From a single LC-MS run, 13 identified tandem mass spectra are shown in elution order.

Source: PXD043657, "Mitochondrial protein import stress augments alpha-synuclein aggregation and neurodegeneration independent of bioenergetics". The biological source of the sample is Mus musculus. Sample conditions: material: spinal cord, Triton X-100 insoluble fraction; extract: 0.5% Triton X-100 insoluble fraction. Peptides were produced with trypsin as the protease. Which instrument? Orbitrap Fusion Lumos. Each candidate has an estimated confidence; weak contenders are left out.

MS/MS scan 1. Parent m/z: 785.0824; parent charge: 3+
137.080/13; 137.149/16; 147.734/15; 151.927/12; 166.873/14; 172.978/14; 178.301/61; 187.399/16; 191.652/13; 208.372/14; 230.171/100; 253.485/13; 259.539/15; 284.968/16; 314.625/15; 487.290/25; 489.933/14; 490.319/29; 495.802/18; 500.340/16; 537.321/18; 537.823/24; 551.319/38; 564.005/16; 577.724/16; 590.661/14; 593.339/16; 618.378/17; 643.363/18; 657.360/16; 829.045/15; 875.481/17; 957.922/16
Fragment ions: 490.32 (y2); 618.38 (y3); 875.48 (y5); 487.29 (b4++); 551.32 (b5++); 230.17 (tag ion)
Likeliest peptide: (tmt)-K(tmt)QEEQM(ox)ETEQQNK(tmt)
ID confidence: very likely
Molecular formula: C89[13C]12H168N23[15N]3O35S | Calculated mass: 2352.2200 Da | Order taken from the database: K1-E4, M6-T8, E9-Q10, N12-K13

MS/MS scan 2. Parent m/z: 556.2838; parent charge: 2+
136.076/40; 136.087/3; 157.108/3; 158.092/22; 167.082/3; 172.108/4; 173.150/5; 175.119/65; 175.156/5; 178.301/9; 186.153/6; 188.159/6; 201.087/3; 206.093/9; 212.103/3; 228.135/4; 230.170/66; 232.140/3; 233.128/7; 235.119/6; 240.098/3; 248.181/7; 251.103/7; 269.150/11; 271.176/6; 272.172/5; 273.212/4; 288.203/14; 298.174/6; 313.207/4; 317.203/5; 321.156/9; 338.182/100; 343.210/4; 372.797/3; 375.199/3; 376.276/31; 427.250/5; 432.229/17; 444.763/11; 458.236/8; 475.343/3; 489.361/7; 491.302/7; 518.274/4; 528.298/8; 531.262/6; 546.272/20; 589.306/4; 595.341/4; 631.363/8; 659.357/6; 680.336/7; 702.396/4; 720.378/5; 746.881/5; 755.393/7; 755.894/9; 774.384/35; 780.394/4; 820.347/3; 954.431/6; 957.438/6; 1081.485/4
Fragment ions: 175.12 (y1); 338.18 (y2); 680.34 (y5); 317.20 (b1); 432.23 (b2); 546.27 (b3); 659.36 (b4); 774.38 (b5); 157.11 (y1-H2O); 158.09 (y1-NH3); 321.16 (y2-NH3); 518.27 (a3); 631.36 (a4); 228.14 (internal NL); 136.08 (imm(Y)); 230.17 (tag ion)
Likeliest peptide: (tmt)-SDNLDYR
ID confidence: near certain
Molecular formula: C44[13C]4H75N12[15N]O17 | Calculated mass: 1110.5508 Da | Order taken from the database: none

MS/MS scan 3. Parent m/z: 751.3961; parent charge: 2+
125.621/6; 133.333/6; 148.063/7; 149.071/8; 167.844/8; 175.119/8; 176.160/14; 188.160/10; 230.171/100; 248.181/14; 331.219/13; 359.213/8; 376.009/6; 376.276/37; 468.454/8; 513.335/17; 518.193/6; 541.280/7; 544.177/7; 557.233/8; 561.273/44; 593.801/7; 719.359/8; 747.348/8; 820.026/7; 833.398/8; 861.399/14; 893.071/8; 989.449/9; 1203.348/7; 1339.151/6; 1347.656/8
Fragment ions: 376.28 (y1); 513.34 (y2); 359.21 (b1); 561.27 (b3); 747.35 (b4); 861.40 (b5); 989.45 (b6); 331.22 (a1); 719.36 (a4); 833.40 (a5); 230.17 (tag ion)
Likeliest peptide: (tmt)-ESDWNQHK(tmt)
ID confidence: near certain
Molecular formula: C60[13C]8H102N16[15N]2O20 | Calculated mass: 1500.7727 Da | Order taken from the database: S2-D3

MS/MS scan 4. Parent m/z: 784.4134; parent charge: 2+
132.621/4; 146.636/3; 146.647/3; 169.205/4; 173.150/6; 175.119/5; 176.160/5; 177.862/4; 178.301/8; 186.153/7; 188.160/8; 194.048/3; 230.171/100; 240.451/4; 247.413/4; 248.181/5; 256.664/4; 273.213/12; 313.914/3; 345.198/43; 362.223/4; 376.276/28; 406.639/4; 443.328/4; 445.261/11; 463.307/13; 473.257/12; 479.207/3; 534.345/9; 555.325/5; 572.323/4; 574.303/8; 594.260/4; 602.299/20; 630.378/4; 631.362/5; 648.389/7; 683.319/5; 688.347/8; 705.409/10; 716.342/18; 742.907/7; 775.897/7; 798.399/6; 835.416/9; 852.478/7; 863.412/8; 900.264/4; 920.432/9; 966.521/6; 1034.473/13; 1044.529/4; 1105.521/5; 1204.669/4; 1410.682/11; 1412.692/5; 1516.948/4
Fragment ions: 376.28 (y1); 463.31 (y2); 534.35 (y3); 648.39 (y4); 705.41 (y5); 852.48 (y6); 966.52 (y7); 345.20 (b1); 473.26 (b2); 602.30 (b3); 716.34 (b4); 863.41 (b5); 920.43 (b6); 1034.47 (b7); 1105.52 (b8); 630.38 (y4-H2O); 631.36 (y4-NH3); 445.26 (a2); 574.30 (a3); 688.35 (a4); 835.42 (a5); 775.90 (precursor-NH3++); 230.17 (tag ion)
Likeliest peptide: (tmt)-DQENFGNASK(tmt)
ID confidence: near certain
Molecular formula: C61[13C]8H108N16[15N]2O23 | Calculated mass: 1566.8044 Da | Order taken from the database: none

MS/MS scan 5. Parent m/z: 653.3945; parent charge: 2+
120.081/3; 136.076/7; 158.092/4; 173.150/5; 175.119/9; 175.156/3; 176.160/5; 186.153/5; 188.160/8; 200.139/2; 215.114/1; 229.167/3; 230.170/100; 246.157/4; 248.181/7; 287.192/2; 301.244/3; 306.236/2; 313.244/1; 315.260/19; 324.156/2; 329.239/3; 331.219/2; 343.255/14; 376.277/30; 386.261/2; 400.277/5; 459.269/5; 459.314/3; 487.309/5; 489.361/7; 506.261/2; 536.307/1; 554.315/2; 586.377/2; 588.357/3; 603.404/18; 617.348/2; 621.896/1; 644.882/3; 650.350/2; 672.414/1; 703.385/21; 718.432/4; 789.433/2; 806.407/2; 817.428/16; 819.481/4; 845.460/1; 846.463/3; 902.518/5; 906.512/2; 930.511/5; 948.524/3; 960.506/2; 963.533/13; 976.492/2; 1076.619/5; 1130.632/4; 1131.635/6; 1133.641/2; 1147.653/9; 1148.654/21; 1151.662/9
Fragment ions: 376.28 (y1); 489.36 (y2); 603.40 (y3); 718.43 (y4); 819.48 (y5); 906.51 (y6); 963.53 (y7); 343.26 (b1); 400.28 (b2); 487.31 (b3); 588.36 (b4); 703.39 (b5); 817.43 (b6); 930.51 (b7); 586.38 (y3-NH3); 315.26 (a1); 459.31 (a3); 789.43 (a6); 902.52 (a7); 644.88 (precursor-NH3++); 230.17 (tag ion)
Likeliest peptide: (tmt)-IGSTDNIK(tmt)
ID confidence: near certain
Molecular formula: C51[13C]8H102N12[15N]2O18 | Calculated mass: 1304.7706 Da | Order taken from the database: none

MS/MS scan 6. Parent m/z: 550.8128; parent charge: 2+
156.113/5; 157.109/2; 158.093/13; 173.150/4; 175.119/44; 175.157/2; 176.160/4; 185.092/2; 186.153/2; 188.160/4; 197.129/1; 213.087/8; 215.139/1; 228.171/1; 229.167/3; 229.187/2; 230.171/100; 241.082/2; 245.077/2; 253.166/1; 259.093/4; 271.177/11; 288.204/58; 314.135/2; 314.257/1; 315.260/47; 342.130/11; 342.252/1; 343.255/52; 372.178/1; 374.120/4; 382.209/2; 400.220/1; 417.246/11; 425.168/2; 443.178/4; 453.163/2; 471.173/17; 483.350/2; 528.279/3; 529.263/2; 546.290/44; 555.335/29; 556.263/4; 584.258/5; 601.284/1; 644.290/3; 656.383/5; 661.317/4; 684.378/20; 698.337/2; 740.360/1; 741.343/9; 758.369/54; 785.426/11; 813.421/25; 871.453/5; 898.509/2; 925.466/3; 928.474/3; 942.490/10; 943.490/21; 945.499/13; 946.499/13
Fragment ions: 175.12 (y1); 288.20 (y2); 417.25 (y3); 546.29 (y4); 661.32 (y5); 758.37 (y6); 343.26 (b1); 555.34 (b3); 684.38 (b4); 813.42 (b5); 157.11 (y1-H2O); 158.09 (y1-NH3); 271.18 (y2-NH3); 400.22 (y3-NH3); 528.28 (y4-H2O); 529.26 (y4-NH3); 644.29 (y5-NH3); 740.36 (y6-H2O); 741.34 (y6-NH3); 315.26 (a1); 656.38 (a4); 785.43 (a5); 185.09 (internal PD-CO); 213.09 (internal PD); 241.08 (internal EE-H2O); 245.08 (internal DE); 259.09 (internal EE); 342.13 (internal PDE); 372.18 (internal EEL); 374.12 (internal DEE); 471.17 (internal PDEE); 584.26 (internal PDEEL); 230.17 (tag ion)
Likeliest peptide: (tmt)-IPDEELR
ID confidence: near certain
Molecular formula: C45[13C]4H82N11[15N]O16 | Calculated mass: 1099.6076 Da | Order taken from the database: none

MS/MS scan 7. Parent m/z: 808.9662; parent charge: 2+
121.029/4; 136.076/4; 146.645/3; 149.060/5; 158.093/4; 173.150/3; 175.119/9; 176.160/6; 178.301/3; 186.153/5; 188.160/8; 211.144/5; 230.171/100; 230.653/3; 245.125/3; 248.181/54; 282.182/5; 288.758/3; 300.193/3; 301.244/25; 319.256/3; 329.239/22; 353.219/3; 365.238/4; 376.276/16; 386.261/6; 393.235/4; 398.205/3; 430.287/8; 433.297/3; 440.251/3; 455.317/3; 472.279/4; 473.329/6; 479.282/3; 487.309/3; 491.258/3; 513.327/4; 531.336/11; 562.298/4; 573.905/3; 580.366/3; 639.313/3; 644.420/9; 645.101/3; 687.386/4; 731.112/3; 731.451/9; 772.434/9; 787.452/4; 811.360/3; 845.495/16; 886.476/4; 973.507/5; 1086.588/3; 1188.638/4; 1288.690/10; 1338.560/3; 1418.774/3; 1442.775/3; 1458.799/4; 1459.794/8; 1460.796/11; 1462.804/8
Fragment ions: 175.12 (y1); 491.26 (y5); 562.30 (y6); 772.43 (y8); 886.48 (y9); 973.51 (y10); 1086.59 (y11); 1288.69 (y13); 329.24 (b1); 430.29 (b2); 531.34 (b3); 644.42 (b4); 731.45 (b5); 845.50 (b6); 158.09 (y1-NH3); 245.13 (y2-NH3); 513.33 (b3-H2O); 301.24 (a1); 282.18 (internal PLA); 353.22 (internal PLAA); 440.25 (internal PLAAS); 230.17 (tag ion)
Likeliest peptide: (tmt)-VTTLSNPLAASASR
ID confidence: near certain
Molecular formula: C66[13C]4H122N19[15N]O23 | Calculated mass: 1615.9096 Da | Order taken from the database: P7-L8, A10-S13

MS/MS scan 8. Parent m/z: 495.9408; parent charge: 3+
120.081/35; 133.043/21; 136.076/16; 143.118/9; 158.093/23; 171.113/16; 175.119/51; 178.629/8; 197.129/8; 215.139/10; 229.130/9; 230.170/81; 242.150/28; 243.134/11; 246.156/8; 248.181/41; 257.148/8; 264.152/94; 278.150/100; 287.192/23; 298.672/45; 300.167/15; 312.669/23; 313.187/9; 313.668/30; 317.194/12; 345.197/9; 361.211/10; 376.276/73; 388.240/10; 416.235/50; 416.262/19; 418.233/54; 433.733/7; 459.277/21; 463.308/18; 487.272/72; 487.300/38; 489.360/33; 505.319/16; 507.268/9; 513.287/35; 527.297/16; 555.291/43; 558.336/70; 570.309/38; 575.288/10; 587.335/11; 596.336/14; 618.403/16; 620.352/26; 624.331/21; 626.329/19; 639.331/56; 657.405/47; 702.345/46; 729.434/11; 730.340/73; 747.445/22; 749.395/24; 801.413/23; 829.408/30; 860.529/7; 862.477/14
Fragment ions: 175.12 (y1); 507.27 (y4); 620.35 (y5); 749.40 (y6); 862.48 (y7); 287.19 (b1); 416.24 (b2); 487.27 (b3); 624.33 (b4); 312.67 (b4++); 433.73 (b6++); 158.09 (y1-NH3); 388.24 (a2); 459.28 (a3); 596.34 (a4); 120.08 (imm(F)); 230.17 (tag ion)
Likeliest peptide: (tmt)-GEAHLELNAFR
ID confidence: near certain
Molecular formula: C63[13C]4H105N18[15N]O19 | Calculated mass: 1484.7939 Da | Order taken from the database: N8-F10

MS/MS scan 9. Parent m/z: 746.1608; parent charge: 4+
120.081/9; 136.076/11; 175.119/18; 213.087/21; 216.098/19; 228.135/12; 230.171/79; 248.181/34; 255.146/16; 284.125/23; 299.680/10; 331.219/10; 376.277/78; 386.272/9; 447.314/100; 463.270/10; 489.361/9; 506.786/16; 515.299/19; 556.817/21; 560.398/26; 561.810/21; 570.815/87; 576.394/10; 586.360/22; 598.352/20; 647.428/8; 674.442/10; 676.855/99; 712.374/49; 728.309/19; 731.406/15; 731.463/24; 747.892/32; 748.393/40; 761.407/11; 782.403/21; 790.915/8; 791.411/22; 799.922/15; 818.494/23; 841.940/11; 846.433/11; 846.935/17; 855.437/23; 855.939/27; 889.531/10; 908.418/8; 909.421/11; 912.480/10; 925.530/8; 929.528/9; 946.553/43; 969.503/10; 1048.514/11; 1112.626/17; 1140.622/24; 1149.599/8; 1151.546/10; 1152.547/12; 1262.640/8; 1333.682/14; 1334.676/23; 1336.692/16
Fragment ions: 376.28 (y1); 447.31 (y2); 560.40 (y3); 674.44 (y4); 731.46 (y5); 818.49 (y6); 889.53 (y7); 946.55 (y8); 386.27 (b1); 598.35 (b3); 299.68 (b3++); 925.53 (b6); 463.27 (b6++); 506.79 (b7++); 1140.62 (b8); 570.82 (b8++); 676.86 (b10++); 712.37 (b11++); 747.89 (b12++); 791.41 (b13++); 855.44 (b14++); 929.53 (y8-NH3); 561.81 (b8-H2O++); 782.40 (b13-H2O++); 846.43 (b14-H2O++); 1112.63 (a8); 213.09 (internal PD); 216.10 (internal SQ); 228.14 (internal LN); 284.13 (internal PDA); 230.17 (tag ion); 748.39 (b12++ M+1); 846.94 (b14-H2O++ M+1); 855.94 (b14++ M+1)
Likeliest peptide: (tmt)-RPDVVESQPDAASQLNVGASGNLAK(tmt)
ID confidence: near certain
Molecular formula: C121[13C]8H215N35[15N]2O43 | Calculated mass: 2980.5984 Da | Order taken from the database: P2-D3, V4-E6, P9-D10, L15-V17

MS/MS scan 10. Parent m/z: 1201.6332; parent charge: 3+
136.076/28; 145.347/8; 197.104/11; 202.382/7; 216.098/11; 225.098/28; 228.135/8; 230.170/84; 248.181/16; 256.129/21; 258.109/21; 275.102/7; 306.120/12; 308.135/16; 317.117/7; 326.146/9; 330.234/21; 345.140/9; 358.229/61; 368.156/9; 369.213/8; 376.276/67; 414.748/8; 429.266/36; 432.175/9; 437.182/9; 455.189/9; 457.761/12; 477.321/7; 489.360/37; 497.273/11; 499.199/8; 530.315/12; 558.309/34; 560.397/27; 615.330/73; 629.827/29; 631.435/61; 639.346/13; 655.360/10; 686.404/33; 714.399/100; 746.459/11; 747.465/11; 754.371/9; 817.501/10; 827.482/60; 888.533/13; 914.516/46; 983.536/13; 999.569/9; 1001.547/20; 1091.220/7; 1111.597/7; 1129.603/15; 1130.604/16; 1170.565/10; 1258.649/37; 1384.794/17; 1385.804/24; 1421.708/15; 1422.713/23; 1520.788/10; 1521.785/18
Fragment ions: 376.28 (y1); 489.36 (y2); 560.40 (y3); 631.44 (y4); 746.46 (y5); 817.50 (y6); 888.53 (y7); 1384.79 (y12); 358.23 (b1); 429.27 (b2); 558.31 (b3); 615.33 (b4); 714.40 (b5); 827.48 (b6); 914.52 (b7); 1001.55 (b8); 1129.60 (b9); 1258.65 (b10); 1421.71 (b11); 1520.79 (b12); 999.57 (y8-NH3); 983.54 (b8-H2O); 1111.60 (b9-H2O); 330.23 (a1); 530.32 (a3); 686.40 (a5); 197.10 (internal SH-CO); 216.10 (internal SQ); 225.10 (internal SH); 256.13 (internal PGT); 258.11 (internal QE); 308.14 (internal SHT-H2O); 326.15 (internal SHT); 345.14 (internal SQE); 368.16 (internal HTE); 369.21 (internal PGTL); 432.18 (internal SSQE); 455.19 (internal SHTE); 497.27 (internal PGTLQ); 499.20 (internal HTEM); 136.08 (imm(Y)); 230.17 (tag ion); 1130.60 (b9 M+1); 1385.80 (y12 M+1); 1422.71 (b11 M+1); 1521.79 (b12 M+1)
Likeliest peptide: (tmt)-QAEGVLSSQEYVLSHTEMPGTLQAADAAIK(tmt)
ID confidence: near certain
Molecular formula: C151[13C]8H258N38[15N]2O52S | Calculated mass: 3601.8704 Da | Order taken from the database: L13-M18, P19-Q23

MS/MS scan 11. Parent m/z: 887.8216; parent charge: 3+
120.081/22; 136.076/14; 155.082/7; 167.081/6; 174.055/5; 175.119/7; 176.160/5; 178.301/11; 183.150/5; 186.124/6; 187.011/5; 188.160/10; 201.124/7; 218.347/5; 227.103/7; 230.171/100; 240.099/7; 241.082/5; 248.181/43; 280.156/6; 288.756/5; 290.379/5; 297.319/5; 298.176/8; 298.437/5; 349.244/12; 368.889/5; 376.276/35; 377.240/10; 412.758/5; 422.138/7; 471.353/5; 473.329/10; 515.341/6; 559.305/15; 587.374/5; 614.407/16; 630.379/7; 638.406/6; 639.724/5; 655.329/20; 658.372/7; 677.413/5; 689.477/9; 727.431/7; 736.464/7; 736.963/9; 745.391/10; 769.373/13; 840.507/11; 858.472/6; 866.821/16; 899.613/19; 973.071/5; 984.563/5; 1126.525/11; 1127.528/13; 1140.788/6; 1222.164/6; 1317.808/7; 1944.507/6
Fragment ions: 376.28 (y1); 689.48 (y4); 899.61 (y6); 638.41 (y9++); 377.24 (b1); 655.33 (b3); 769.37 (b4); 1126.53 (b7); 471.35 (y2-H2O); 349.24 (a1); 298.18 (internal PLS); 120.08 (imm(F)); 136.08 (imm(Y)); 230.17 (tag ion); 1127.53 (b7 M+1)
Likeliest peptide: (tmt)-FYDNIEDM(ox)IGYRPLSLIK(tmt)
ID confidence: very likely
Molecular formula: C117[13C]8H195N25[15N]2O34S | Calculated mass: 2660.4290 Da | Order taken from the database: Y2-D3, I5-D7, M8-I9, G10-R12, P13-L14, S15-I17

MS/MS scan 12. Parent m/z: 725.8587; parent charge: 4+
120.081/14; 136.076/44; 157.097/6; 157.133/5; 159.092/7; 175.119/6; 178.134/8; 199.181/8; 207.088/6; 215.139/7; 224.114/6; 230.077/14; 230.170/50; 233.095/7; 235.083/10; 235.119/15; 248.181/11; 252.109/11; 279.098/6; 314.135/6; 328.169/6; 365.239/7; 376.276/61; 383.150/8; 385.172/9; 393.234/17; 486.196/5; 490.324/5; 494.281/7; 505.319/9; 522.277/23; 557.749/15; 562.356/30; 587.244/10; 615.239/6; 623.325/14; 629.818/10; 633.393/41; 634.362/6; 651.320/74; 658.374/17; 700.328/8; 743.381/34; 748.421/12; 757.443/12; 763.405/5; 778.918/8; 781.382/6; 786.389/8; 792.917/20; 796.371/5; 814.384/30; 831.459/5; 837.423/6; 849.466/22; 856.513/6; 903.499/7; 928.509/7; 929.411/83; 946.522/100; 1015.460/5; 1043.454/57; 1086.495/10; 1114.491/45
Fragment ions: 376.28 (y1); 562.36 (y2); 633.39 (y3); 748.42 (y4); 849.47 (y5); 946.52 (y6); 837.42 (y12++); 393.23 (b1); 522.28 (b2); 651.32 (b3); 814.38 (b4); 929.41 (b5); 1043.45 (b6); 1114.49 (b7); 831.46 (y5-H2O); 928.51 (y6-H2O); 796.37 (b4-H2O); 365.24 (a1); 494.28 (a2); 623.33 (a3); 786.39 (a4); 1015.46 (a6); 1086.50 (a7); 215.14 (internal IT); 224.11 (internal NH-CO); 230.08 (internal DN); 233.10 (internal TM); 235.12 (internal HP); 252.11 (internal NH); 279.10 (internal YD); 314.14 (internal PTD); 383.15 (internal MNH); 385.17 (internal PTDA); 136.08 (imm(Y)); 159.09 (imm(W)); 230.17 (tag ion)
Likeliest peptide: (tmt)-YEEYDNAIITMMNHPTDAWK(tmt)
ID confidence: near certain
Molecular formula: C124[13C]8H196N28[15N]2O39S2 | Calculated mass: 2899.3926 Da | Order taken from the database: I9-H14

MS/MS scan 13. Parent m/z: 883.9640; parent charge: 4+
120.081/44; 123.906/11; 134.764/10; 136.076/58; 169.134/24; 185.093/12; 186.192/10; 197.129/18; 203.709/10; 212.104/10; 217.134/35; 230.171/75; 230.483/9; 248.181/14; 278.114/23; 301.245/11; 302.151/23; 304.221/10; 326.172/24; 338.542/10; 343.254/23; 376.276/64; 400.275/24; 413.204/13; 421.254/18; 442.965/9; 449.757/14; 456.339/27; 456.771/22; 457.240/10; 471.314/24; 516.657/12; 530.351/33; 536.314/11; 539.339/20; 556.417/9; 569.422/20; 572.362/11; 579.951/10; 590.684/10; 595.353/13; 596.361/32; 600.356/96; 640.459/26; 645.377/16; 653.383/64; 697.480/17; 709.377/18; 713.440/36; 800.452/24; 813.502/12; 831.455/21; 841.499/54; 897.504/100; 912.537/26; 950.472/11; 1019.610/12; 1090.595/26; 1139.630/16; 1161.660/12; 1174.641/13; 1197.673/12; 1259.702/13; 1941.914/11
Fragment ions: 376.28 (y1); 539.34 (y2); 596.36 (y3); 653.38 (y4); 800.45 (y5); 897.50 (y6); 1139.63 (y8); 400.28 (b2); 471.31 (b3); 600.36 (b4); 713.44 (b5); 841.50 (b6); 912.54 (b7); 301.25 (a1); 572.36 (a4); 813.50 (a6); 169.13 (internal PV-CO); 185.09 (internal SP); 197.13 (internal PV); 278.11 (internal NY); 302.15 (internal PFG); 326.17 (internal PVE); 413.20 (internal SPVE); 120.08 (imm(F)); 136.08 (imm(Y)); 230.17 (tag ion)
Likeliest peptide: (tmt)-VAAELQAGTC(cam)YINNYNVSPVELPFGGYK(tmt)
ID confidence: very likely
Molecular formula: C155[13C]8H248N36[15N]2O47S | Calculated mass: 3531.8114 Da | Order taken from the database: V1-A2, G8-V20, E21-L22